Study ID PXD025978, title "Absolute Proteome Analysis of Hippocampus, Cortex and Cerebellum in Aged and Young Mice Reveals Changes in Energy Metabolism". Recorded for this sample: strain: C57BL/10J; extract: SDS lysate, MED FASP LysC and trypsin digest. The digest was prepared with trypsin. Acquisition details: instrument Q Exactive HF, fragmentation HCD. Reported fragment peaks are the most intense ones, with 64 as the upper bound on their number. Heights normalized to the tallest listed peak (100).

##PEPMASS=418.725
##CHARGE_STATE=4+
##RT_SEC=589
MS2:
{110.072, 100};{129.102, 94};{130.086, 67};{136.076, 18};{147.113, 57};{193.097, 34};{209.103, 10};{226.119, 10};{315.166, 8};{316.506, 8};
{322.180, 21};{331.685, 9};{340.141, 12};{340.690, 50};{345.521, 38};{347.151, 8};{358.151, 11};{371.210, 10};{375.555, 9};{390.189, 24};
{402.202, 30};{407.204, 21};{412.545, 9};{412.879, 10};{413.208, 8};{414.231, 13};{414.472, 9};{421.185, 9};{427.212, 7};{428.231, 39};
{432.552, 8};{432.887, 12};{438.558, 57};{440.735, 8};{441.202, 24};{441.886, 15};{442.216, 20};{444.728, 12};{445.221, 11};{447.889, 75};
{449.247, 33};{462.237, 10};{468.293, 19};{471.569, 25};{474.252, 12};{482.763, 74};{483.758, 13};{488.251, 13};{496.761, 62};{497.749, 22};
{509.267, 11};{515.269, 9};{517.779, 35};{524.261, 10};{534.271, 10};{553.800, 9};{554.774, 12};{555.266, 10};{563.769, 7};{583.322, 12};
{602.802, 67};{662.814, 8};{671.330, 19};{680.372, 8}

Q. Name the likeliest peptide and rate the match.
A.
#1 RTQAQRNHPN(+0.98)HALK: 99%

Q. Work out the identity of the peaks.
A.
110.072: imm. H
129.102: y1-H2O
447.889: b11+++
602.802: b10++
130.086: y1-NH3
496.761: b8++
147.113: y1
340.690: y6++
428.231: b7++
402.202: b10+++
471.569: b12+++
671.330: b11++
468.293: y4
488.251: b8-NH3++
583.322: y5
509.267: b13+++
209.103: int HA
371.210: b6++
534.271: int PN(+0.98)HAL
421.185: int PN(+0.98)HA
414.472: precursor-NH3++++
680.372: y6
662.814: b11-NH3++

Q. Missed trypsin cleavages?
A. The missed-cleavage count is 2, with no cut after R1 and R6.

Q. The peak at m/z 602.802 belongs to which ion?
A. m/z 602.802 corresponds to b10++, i.e. the first 10 residues (RTQAQRNHPN), charge 2+.